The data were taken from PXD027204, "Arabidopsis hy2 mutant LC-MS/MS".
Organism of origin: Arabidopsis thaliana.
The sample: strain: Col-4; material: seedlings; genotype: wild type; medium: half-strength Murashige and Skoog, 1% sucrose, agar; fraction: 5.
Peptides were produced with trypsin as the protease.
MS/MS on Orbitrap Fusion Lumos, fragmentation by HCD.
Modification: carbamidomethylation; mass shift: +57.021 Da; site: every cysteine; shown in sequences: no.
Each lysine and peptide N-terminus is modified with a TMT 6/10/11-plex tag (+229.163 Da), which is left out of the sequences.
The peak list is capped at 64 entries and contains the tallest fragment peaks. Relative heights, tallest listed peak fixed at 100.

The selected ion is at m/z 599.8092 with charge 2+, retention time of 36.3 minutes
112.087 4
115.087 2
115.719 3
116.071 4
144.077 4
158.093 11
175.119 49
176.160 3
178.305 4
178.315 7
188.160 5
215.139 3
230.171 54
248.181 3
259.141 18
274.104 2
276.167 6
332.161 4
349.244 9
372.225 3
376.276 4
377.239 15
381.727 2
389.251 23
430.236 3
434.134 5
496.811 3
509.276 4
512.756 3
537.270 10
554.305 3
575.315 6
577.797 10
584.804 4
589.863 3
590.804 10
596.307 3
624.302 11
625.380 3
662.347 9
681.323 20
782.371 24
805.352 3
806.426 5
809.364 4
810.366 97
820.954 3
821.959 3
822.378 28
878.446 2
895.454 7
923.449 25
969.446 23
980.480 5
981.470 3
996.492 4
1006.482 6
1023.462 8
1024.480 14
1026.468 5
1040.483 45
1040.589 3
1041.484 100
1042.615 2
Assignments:
y1 +R	175.119
y2 +T	276.167
y3 +I	389.251
y5 +GE	575.315
y6 +S	662.347
y7 +C	822.378
b1 +F	377.239
b2 +C	537.270
b3 +S	624.302
b4 +G	681.323
b5 +E	810.366
b6 +I	923.449
y1-NH3	158.093
y2-NH3	259.141
y3-NH3	372.225
y7-NH3	805.352
b7-H2O	1006.482
a1	349.244
a2	509.276
a3	596.307
a5	782.371
a6	895.454
prec-H2O²⁺	590.804
IT internal	215.139
SGE internal	274.104
CSGE internal	434.134
R-NH3 immonium	112.087
whole tag	230.171
Best hit: FCSGEITR
How sure: 0.99
Also possible: none found
Monoisotopic mass: 1197.6015 Da
Bond coverage: 7 of 7
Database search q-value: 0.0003
Order not shown by the fragments: none